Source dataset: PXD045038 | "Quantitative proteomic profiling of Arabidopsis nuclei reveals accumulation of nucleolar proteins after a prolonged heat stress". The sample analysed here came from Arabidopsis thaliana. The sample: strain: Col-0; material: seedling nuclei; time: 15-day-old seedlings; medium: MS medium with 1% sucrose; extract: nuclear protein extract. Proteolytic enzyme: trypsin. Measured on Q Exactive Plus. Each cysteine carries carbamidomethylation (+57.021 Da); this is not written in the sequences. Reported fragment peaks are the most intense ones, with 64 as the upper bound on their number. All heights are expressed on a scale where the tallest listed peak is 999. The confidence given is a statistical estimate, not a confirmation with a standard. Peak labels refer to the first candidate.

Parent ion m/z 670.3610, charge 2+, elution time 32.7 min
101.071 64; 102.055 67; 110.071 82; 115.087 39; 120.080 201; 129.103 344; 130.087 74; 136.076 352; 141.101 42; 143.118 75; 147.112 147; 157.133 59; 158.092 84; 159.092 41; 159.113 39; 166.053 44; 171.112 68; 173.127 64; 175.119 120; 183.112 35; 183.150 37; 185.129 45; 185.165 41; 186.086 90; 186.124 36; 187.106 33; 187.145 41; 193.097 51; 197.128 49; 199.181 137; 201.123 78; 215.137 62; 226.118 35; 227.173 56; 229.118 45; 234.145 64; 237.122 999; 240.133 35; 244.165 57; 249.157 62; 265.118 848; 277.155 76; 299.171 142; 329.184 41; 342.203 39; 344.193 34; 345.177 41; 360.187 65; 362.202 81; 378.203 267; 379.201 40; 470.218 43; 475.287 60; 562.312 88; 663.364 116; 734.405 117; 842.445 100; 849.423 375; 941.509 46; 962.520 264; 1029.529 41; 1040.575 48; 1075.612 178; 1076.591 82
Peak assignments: y1 (147.112) | y2 (234.145) | y3 (362.202) | y4 (475.287) | y5 (562.312) | y6 (663.364) | y7 (734.405) | y8 (849.423) | y9 (962.520) | y10 (1075.612) | b2 (265.118) | b3 (378.203) | y1-H2O (129.103) | y1-NH3 (130.087) | y3-H2O (344.193) | y3-NH3 (345.177) | b3-H2O (360.187) | a2 (237.122) | int. SL-CO (173.127) | int. SL-H2O (183.112) | int. LI-CO (199.181) | int. SL (201.123) | int. LI (227.173) | int. ID (229.118) | int. YL (277.155) | int. SLQ (329.184) | int. LID (342.203) | Q immonium (101.071) | Y immonium (136.076)
Sequence: TYLIDATSLQSK
Confidence in the match: 0.99
Close rivals: none
Elemental formula: C59H98N14O21
Theoretical neutral mass: 1338.7031 Da
Error: +3.2 ppm
Backbone bonds with an ion: 10 of 11
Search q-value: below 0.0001
Observed mass: 1338.707 Da
Residues the ladder does not order: T1-Y2